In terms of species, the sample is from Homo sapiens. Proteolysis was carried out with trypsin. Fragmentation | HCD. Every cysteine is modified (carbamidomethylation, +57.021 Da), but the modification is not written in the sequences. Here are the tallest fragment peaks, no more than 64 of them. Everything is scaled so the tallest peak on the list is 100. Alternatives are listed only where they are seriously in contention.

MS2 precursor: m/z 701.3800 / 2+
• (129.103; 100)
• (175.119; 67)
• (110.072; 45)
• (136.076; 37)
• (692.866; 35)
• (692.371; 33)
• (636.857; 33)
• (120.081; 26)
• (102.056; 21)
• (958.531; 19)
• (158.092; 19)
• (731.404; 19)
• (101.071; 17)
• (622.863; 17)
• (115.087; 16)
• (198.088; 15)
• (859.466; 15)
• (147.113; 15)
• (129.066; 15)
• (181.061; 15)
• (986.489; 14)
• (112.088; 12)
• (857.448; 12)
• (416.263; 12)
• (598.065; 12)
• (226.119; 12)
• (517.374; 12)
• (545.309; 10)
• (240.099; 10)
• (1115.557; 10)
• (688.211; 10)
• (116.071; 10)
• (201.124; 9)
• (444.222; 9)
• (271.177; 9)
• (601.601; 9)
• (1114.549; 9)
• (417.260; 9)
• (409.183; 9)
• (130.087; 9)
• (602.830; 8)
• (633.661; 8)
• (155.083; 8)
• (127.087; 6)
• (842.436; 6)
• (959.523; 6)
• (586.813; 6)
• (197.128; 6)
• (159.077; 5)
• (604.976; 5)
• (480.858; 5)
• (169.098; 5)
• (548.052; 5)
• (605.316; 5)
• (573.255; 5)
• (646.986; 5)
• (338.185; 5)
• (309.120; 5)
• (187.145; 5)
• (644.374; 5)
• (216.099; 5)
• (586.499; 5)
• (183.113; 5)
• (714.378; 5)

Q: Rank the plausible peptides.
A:
1) EGTRVQSVEQIR (probable)

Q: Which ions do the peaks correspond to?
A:
175.119	y1 +R
416.263	y3 +QI
545.309	y4 +E
644.374	y5 +V
731.404	y6 +S
859.466	y7 +Q
958.531	y8 +V
636.857	y11^2 +GTR
444.222	b4
857.448	b8
986.489	b9 +E
1114.549	b10 +Q
158.092	y1-NH3
271.177	y2-NH3
714.378	y6-NH3
842.436	y7-NH3
605.316	b11-H2O^2
102.056	a1
159.077	a2
692.371	prec-H2O^2
692.866	prec-NH3^2
101.071	immonium Q
112.088	immonium R-NH3
1115.557	b10 13C